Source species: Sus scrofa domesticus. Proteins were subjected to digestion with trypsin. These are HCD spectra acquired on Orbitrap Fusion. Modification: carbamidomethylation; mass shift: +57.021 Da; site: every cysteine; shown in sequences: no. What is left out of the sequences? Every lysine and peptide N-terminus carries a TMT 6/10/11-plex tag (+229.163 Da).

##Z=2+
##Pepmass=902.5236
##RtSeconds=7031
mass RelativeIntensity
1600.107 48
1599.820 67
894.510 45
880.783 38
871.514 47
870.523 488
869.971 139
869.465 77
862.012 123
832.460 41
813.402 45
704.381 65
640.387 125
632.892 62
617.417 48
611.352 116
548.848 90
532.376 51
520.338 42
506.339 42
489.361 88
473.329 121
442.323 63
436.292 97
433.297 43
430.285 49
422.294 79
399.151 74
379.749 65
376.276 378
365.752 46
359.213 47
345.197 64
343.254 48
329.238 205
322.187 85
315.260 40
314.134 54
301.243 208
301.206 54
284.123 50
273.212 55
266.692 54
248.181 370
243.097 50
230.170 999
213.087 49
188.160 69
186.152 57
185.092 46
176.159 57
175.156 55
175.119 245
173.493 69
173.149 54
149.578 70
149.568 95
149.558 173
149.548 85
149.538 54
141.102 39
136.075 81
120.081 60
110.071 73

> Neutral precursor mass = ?
That works out to 1803.033 Da: (m/z − 1.00728) × 2.

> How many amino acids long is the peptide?
It has 11 residues.

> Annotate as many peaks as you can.
376.276 is y1 +K, 489.361 is y2 +L, 617.417 is y3 +Q, 329.238 is b1 +V, 442.323 is b2 +L, 704.381 is b4 +M(+15.99)D, 640.387 is b4-CH4SO, 301.243 is a1, 870.523 is parent-CH4SO 2+, 230.170 is whole tag

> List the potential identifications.
VLM(+15.99)DLQNQQLK
Reliability: firm